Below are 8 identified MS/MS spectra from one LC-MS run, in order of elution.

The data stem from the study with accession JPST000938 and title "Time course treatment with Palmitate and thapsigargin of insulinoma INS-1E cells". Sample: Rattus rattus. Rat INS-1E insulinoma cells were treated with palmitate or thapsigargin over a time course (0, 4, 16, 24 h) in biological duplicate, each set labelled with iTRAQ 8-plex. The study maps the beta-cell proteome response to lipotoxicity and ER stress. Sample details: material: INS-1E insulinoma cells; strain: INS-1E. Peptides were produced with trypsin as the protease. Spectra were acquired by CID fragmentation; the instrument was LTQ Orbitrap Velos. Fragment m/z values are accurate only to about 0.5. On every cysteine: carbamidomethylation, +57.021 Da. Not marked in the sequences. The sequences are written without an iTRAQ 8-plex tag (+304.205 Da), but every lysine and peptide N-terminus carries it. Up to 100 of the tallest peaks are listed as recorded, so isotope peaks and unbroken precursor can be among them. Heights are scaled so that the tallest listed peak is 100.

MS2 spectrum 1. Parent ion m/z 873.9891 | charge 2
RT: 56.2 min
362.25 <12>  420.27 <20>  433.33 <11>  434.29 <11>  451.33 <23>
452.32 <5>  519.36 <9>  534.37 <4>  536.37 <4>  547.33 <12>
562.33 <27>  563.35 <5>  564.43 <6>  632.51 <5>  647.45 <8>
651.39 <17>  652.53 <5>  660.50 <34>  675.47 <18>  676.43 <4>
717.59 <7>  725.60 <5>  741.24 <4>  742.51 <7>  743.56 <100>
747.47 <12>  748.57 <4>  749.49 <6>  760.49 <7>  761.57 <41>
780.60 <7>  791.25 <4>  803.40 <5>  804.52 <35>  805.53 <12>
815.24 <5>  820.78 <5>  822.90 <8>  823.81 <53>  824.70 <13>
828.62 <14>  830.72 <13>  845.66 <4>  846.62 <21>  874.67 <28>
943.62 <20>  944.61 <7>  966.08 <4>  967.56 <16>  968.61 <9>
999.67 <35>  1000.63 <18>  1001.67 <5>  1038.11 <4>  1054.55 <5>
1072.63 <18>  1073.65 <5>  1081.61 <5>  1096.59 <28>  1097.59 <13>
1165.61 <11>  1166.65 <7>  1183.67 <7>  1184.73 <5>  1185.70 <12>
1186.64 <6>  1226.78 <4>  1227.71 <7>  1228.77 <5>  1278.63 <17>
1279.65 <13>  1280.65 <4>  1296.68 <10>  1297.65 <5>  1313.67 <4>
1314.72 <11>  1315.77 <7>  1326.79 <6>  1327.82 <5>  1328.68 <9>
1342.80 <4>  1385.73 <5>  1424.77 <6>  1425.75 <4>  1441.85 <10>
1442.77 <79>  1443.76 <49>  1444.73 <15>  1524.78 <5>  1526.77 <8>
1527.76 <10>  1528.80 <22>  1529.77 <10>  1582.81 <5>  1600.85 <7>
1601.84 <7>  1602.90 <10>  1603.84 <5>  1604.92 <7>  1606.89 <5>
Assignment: GAELEYESLK (prob. 99%)
Elemental formula: C64[13C]14H127N17[15N]2O25
Fragment matches: 804.52 = b5, 1096.59 = b7, 562.33 = b3, 451.33 = y1, 943.62 = y5, 675.47 = b4, 1072.63 = y6, 1278.63 = b9-H2O, 651.39 = y3, 967.56 = b6, 1279.65 = b9-H2O+i, 1097.59 = b7+i, 805.53 = b5+i, 547.33 = y2-NH3, 1185.70 = y7, 362.25 = b1, 433.33 = b2, 1314.72 = y8, 1165.61 = b8-H2O, 1296.68 = b9, 968.61 = b6+i, 647.45 = a4, 780.60 = y4, 1166.65 = b8-H2O+i, 1183.67 = b8, 1315.77 = y8+i, 944.61 = y5+i, 564.43 = y2, 1186.64 = y7+i, 1184.73 = b8+i, 1073.65 = y6+i, 652.53 = y3+i, 1385.73 = y9, 1054.55 = y6-H2O, 563.35 = b3+i, 452.32 = y1+i, 676.43 = b4+i, 534.37 = a3

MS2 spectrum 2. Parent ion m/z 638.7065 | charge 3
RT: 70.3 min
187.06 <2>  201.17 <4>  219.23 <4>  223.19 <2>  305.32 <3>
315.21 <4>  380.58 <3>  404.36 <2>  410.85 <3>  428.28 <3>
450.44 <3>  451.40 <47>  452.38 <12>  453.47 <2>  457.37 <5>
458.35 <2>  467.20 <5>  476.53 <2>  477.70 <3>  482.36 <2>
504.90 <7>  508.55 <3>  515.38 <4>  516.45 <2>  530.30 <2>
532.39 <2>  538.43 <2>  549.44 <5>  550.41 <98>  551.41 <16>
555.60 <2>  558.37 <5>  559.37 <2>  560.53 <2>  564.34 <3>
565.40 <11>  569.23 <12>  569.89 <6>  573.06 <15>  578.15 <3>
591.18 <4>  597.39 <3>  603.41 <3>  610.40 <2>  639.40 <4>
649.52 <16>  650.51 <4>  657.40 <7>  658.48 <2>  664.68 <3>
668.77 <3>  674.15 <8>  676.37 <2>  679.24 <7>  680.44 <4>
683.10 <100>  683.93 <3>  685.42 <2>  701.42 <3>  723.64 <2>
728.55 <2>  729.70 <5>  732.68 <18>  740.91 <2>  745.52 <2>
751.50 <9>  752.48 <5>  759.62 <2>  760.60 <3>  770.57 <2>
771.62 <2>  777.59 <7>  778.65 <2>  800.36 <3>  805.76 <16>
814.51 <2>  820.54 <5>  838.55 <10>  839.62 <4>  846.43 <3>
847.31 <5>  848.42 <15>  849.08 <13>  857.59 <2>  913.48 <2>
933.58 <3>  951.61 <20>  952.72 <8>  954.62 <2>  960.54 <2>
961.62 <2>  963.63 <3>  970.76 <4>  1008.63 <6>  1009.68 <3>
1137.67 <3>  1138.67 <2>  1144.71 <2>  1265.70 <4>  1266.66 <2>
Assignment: FLDASLGEQVVK (prob. 99%)
Elemental formula: C73[13C]14H144N20[15N]2O25
Fragment matches: 683.10 = b10²⁺, 550.41 = y2, 451.40 = y1, 951.61 = b6, 732.68 = b11²⁺, 551.41 = y2+i, 649.52 = y3, 569.23 = b8²⁺, 565.40 = b2, 838.55 = b5, 751.50 = b4, 952.72 = b6+i, 504.90 = b7²⁺, 777.59 = y4, 1008.63 = b7, 820.54 = b5-H2O, 752.48 = b4+i, 839.62 = b5+i, 1265.70 = b9, 650.51 = y3+i, 1137.67 = b8, 933.58 = b6-H2O, 963.63 = y6, 1009.68 = b7+i, 778.65 = y4+i, 1266.66 = b9+i, 1138.67 = b8+i, 482.36 = y6²⁺

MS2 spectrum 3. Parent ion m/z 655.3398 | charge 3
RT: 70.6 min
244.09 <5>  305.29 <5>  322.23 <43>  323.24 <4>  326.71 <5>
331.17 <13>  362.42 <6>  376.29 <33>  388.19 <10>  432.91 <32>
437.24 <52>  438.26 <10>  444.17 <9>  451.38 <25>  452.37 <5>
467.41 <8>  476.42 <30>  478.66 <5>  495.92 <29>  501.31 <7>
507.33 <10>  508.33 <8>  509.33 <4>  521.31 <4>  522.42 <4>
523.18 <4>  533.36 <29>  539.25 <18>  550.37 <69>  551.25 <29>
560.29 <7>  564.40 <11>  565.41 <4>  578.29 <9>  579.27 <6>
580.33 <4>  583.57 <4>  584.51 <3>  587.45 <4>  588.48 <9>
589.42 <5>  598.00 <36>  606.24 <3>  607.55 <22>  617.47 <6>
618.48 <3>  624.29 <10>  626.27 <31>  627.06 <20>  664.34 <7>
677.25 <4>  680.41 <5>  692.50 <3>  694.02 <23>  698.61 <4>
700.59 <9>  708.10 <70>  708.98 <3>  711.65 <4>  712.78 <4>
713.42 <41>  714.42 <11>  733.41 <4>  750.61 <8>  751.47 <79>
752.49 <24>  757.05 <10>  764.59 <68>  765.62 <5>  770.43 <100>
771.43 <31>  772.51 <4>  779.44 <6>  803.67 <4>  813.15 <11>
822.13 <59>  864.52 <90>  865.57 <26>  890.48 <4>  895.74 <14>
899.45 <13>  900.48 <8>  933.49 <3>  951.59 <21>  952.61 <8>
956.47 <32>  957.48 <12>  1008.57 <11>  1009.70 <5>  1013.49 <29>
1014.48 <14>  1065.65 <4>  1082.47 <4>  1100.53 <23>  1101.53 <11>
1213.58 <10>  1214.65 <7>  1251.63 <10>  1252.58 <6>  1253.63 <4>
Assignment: SM[+15.9949]LVISGGEGYIDFR (prob. 99%)
Elemental formula: C80[13C]7H138N21[15N]O27S
Fragment matches: 770.43 = y6, 864.52 = b5, 751.47 = b4, 708.10 = b11²⁺, 550.37 = y4, 764.59 = b12²⁺, 822.13 = b13²⁺, 437.24 = y3, 322.23 = y2, 713.42 = y5, 598.00 = b9²⁺, 376.29 = b4²⁺, 432.91 = b5²⁺, 956.47 = y8, 771.43 = y6+i, 626.27 = b10²⁺, 476.42 = b6²⁺, 551.25 = y4+i, 1013.49 = y9, 495.92 = b7-H2O²⁺, 533.36 = b8²⁺ or y4-NH3, 865.57 = b5+i, 752.49 = b4+i, 1100.53 = y10, 607.55 = y11²⁺, 951.59 = b6, 539.25 = b2, 1014.48 = y9+i, 895.74 = b14²⁺, 899.45 = y7, 957.48 = y8+i, 714.42 = y5+i, 1101.53 = y10+i, 1008.57 = b7, 813.15 = b13-H2O²⁺, 1251.63 = b10, 507.33 = y9²⁺, 438.26 = y3+i, 1213.58 = y11, 900.48 = y7+i, 952.61 = b6+i, 1214.65 = y11+i, 1252.58 = b10+i, 1009.70 = b7+i, 478.66 = y8²⁺, 521.31 = b2-H2O, 733.41 = b4-H2O, 1065.65 = b8

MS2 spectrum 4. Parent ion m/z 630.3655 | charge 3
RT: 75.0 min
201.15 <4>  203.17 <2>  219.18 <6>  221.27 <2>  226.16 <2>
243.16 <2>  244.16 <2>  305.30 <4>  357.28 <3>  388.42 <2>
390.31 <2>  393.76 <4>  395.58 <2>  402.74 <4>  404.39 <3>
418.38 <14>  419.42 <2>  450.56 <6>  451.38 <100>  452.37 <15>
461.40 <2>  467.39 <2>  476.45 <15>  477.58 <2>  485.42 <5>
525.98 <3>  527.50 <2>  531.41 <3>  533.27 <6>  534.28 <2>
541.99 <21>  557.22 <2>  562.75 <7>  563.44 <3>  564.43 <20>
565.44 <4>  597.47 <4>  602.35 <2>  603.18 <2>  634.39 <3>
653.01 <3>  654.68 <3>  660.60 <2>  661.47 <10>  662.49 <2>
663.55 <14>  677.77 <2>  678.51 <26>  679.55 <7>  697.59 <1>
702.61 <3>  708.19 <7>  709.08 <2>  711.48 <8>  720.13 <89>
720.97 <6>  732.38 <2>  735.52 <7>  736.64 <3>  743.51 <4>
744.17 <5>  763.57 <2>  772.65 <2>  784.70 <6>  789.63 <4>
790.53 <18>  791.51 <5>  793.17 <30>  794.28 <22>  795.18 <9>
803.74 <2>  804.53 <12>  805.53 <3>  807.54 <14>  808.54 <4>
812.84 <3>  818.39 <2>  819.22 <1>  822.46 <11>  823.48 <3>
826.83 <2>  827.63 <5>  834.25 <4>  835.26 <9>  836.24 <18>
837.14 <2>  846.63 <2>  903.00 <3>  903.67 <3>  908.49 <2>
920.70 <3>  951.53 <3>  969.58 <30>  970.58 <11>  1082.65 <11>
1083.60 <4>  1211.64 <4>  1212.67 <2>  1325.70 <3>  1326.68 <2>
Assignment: IDTTSFLENLK (prob. 99%)
Elemental formula: C71[13C]14H141N19[15N]2O26
Fragment matches: 451.38 = y1, 720.13 = b10²⁺, 969.58 = b6, 678.51 = y3, 541.99 = b7²⁺, 564.43 = y2, 790.53 = y4-NH3, 452.37 = y1+i, 476.45 = b6-H2O²⁺, 418.38 = b1, 807.54 = y4, 663.55 = b9²⁺, 804.53 = b5-H2O, 970.58 = b6+i, 822.46 = b5, 1082.65 = b7, 661.47 = y3-NH3, 735.52 = b4, 679.55 = y3+i, 791.51 = y4-NH3+i, 485.42 = b6²⁺, 565.44 = y2+i, 808.54 = y4+i, 1083.60 = b7+i, 1211.64 = b8, 634.39 = b3, 951.53 = b6-H2O, 805.53 = b5-H2O+i, 823.48 = b5+i, 920.70 = y5, 1325.70 = b9, 1212.67 = b8+i, 390.31 = a1, 662.49 = y3-NH3+i, 1326.68 = b9+i, 419.42 = b1+i

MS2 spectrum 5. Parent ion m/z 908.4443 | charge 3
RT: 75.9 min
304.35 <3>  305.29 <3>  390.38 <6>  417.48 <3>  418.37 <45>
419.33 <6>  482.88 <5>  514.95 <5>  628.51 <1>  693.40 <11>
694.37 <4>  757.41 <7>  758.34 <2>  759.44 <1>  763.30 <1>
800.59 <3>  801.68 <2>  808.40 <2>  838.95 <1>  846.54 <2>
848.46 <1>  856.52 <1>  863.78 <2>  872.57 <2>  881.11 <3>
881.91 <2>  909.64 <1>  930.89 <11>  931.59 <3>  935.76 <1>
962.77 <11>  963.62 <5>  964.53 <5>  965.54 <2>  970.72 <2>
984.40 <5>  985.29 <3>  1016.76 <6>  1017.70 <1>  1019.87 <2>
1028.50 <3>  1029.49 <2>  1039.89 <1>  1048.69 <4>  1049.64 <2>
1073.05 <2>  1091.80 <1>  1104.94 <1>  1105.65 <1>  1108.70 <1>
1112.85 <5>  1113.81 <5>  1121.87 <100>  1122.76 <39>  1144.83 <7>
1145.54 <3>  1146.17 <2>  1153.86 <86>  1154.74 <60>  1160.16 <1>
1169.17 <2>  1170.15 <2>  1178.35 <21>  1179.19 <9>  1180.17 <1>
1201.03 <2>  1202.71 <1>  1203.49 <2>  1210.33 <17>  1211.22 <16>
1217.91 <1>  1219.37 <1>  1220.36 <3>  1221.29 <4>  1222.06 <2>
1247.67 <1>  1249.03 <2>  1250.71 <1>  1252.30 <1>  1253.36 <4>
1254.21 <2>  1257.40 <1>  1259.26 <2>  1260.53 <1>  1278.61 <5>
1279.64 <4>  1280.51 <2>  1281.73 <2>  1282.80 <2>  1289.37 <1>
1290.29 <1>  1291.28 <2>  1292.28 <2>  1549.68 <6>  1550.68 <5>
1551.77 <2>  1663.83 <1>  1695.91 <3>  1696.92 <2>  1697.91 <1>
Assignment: LPIGDVATQYFADRDM[+15.9949]FCAGR (prob. 99%)
Elemental formula: C112[13C]7H183N32[15N]O36S2
Fragment matches: 1153.86 = y20²⁺, 418.37 = b1, 962.77 = y16²⁺, 693.40 = y18-H2O³⁺, 757.41 = y6, 390.38 = a1, 419.33 = b1+i, 984.40 = b15²⁺, 514.95 = y8²⁺, 800.59 = b5, 1028.50 = y8, 1695.91 = b13, 872.57 = y7, 1696.92 = b13+i, 758.34 = y6+i, 801.68 = b5+i, 1029.49 = y8+i

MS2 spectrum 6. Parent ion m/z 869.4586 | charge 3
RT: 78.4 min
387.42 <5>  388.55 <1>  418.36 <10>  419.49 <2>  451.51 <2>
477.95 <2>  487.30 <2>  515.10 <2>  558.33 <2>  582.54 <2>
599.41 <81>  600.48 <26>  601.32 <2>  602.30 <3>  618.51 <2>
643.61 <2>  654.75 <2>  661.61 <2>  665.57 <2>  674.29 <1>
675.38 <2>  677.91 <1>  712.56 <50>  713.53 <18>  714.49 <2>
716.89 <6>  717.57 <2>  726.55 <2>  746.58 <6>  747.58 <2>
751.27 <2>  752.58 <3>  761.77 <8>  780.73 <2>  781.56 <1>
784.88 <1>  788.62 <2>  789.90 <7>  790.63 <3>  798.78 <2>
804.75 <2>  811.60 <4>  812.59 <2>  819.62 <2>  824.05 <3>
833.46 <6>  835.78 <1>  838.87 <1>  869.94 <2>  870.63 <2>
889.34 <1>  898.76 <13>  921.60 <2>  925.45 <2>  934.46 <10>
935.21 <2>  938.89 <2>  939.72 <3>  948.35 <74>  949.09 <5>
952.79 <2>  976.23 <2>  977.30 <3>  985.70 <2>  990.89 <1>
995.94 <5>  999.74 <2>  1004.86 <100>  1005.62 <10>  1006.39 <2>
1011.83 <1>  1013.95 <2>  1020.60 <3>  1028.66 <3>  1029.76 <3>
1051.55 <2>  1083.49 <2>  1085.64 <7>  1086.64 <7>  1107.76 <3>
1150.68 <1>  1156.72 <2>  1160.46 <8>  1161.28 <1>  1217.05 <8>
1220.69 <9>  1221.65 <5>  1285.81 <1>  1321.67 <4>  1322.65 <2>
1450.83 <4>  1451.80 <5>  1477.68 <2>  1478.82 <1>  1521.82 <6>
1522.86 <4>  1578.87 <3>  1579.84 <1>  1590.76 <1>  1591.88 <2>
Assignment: LSLQNCSLTEAGCGVLPDVLR (prob. 99%)
Elemental formula: C103[13C]7H188N31[15N]O36S2
Fragment matches: 1004.86 = b16²⁺, 599.41 = y5, 948.35 = b15²⁺, 712.56 = y6, 713.53 = y6+i, 898.76 = b14²⁺, 418.36 = b1, 1220.69 = b8, 761.77 = b11²⁺, 1217.05 = b20²⁺, 1085.64 = y10, 789.90 = b12²⁺, 716.89 = b10-H2O²⁺, 1521.82 = b11, 746.58 = b4, 387.42 = y3, 1451.80 = b10+i, 1221.65 = b8+i, 1321.67 = b9, 1450.83 = b10, 1522.86 = b11+i, 811.60 = y7, 1020.60 = b6, 752.58 = b11-H2O²⁺, 1028.66 = y9, 1107.76 = b7, 1578.87 = b12, 1322.65 = b9+i, 1156.72 = y11, 487.30 = b2-H2O, 618.51 = b3, 812.59 = y7+i, 747.58 = b4+i, 419.49 = b1+i, 388.55 = y3+i, 1579.84 = b12+i

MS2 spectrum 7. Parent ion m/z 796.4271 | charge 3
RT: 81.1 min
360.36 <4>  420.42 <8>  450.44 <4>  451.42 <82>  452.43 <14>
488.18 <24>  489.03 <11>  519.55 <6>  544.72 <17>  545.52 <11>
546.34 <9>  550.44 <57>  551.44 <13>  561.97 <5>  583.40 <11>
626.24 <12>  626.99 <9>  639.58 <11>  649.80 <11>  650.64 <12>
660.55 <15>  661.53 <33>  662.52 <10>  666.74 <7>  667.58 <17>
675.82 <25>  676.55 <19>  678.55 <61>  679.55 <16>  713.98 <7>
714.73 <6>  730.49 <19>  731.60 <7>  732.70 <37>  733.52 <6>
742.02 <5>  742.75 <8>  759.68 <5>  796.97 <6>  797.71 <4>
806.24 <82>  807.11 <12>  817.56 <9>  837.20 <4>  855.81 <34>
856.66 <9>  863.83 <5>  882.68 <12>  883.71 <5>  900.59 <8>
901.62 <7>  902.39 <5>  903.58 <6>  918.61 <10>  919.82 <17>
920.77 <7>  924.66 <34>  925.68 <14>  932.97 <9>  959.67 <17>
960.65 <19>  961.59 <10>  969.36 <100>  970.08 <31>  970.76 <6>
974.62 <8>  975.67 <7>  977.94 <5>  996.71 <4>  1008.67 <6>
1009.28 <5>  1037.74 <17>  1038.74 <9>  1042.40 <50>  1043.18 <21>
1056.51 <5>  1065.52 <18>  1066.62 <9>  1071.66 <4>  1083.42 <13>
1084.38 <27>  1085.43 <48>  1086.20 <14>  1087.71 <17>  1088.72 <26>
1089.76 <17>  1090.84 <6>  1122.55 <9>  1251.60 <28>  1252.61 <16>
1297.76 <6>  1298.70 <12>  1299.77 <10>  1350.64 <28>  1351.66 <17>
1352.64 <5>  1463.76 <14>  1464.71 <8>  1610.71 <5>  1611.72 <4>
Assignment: DYFSTFGEVLM[+15.9949]VQVK (prob. 99%)
Elemental formula: C96[13C]14H171N23[15N]2O31S
Fragment matches: 969.36 = b14²⁺, 451.42 = y1, 806.24 = b11²⁺, 678.55 = y3, 550.44 = y2, 732.70 = b10²⁺, 855.81 = b12²⁺, 924.66 = y5, 661.53 = y3-NH3 or y9²⁺, 1251.60 = b8, 1350.64 = b9, 675.82 = b9²⁺, 730.49 = b3, 1065.52 = b6, 919.82 = b13²⁺, 1351.66 = b9+i, 1037.74 = y6, 679.55 = y3+i, 1252.61 = b8+i, 660.55 = y3-H2O, 1463.76 = b10, 925.68 = y5+i, 452.43 = y1+i, 551.44 = y2+i, 626.24 = b8²⁺, 583.40 = b2, 918.61 = b5, 1066.62 = b6+i, 1122.55 = b7, 817.56 = b4, 1038.74 = y6+i, 420.42 = b1, 1464.71 = b10+i, 900.59 = b5-H2O, 731.60 = b3+i, 519.55 = y6²⁺, 1610.71 = b11, 561.97 = b7²⁺, 1611.72 = b11+i

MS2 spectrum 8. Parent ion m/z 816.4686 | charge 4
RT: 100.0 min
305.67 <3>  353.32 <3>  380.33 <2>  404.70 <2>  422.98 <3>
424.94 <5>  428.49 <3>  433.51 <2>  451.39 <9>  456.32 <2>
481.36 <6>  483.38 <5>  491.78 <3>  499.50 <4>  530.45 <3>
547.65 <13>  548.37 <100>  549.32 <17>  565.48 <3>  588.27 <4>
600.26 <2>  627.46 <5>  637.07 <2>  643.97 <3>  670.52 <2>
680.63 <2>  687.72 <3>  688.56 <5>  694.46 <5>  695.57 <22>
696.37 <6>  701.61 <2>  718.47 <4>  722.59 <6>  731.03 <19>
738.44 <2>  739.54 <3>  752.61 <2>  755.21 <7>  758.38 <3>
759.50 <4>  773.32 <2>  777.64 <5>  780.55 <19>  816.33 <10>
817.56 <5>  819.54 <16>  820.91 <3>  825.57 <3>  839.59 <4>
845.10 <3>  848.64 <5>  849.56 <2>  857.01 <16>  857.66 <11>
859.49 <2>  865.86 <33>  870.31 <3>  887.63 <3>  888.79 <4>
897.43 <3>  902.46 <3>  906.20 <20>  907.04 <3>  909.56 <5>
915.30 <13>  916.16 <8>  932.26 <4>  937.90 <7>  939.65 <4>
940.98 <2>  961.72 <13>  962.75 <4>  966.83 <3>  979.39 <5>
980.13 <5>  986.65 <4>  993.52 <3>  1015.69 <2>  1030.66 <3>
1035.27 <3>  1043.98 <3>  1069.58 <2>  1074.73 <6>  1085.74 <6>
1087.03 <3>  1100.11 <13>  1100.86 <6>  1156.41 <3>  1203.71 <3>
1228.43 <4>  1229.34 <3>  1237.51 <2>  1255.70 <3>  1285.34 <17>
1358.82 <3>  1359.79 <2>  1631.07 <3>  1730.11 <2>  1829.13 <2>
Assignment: GAGSSIAILEQEVAVVEQIQQLFPK (prob. 99%)
Elemental formula: C133[13C]14H244N36[15N]2O44
Fragment matches: 548.37 = y2, 865.86 = b15²⁺, 695.57 = y3, 906.20 = b16-H2O²⁺, 780.55 = b13²⁺, 731.03 = b12²⁺, 549.32 = y2+i, 1100.11 = b19²⁺, 915.30 = b16²⁺, 961.72 = b8, 451.39 = y1, 1074.73 = b9, 696.37 = y3+i, 777.64 = b6, 848.64 = b7, 759.50 = b6-H2O, 962.75 = b8+i, 530.45 = y2-H2O, 1203.71 = b10, 966.83 = y14²⁺, 1030.66 = y15²⁺, 1631.07 = b14, 1730.11 = b15, 849.56 = b7+i, 1829.13 = b16